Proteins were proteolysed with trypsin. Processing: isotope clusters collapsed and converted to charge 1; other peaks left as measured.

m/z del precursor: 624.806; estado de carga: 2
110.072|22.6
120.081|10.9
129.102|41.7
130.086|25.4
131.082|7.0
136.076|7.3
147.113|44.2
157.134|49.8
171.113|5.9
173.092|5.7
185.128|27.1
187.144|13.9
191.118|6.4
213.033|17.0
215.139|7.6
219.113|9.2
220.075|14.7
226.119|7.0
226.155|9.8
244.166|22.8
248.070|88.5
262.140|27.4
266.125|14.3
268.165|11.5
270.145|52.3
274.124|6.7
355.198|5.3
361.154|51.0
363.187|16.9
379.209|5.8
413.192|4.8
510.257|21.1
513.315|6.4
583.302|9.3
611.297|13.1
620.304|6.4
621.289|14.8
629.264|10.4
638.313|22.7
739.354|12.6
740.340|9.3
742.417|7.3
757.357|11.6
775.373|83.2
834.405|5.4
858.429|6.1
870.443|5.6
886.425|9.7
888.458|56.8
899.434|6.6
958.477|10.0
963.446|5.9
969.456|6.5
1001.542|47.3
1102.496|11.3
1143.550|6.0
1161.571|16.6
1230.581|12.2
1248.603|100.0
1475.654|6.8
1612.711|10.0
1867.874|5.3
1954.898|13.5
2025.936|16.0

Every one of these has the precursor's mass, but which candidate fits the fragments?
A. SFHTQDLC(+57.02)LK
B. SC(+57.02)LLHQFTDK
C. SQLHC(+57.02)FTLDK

B - SC(+57.02)LLHQFTDK. How many b and y ions does each candidate match? 3 for A, 15 for B and 4 for C.

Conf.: 0.99
Matched peaks:
y1	147.113
y2	262.140
y3	363.187
y4	510.257
y5	638.313
y6	775.373
y7	888.458
y8	1001.542
y9	1161.571
b2	248.070
b3	361.154
b5	611.297
b6	739.354
b7	886.425
b9	1102.496
y1-H2O	129.102
y1-NH3	130.086
y5-H2O	620.304
y5-NH3	621.289
y6-H2O	757.357
y7-H2O	870.443
b8-H2O	969.456
a2	220.075
a5	583.302
a7	858.429
prec	1248.603
internal-HQ	266.125
internal-C(+57.02)L	274.124
internal-LHQ	379.209
internal-HQF	413.192
imm. H	110.072
imm. F	120.081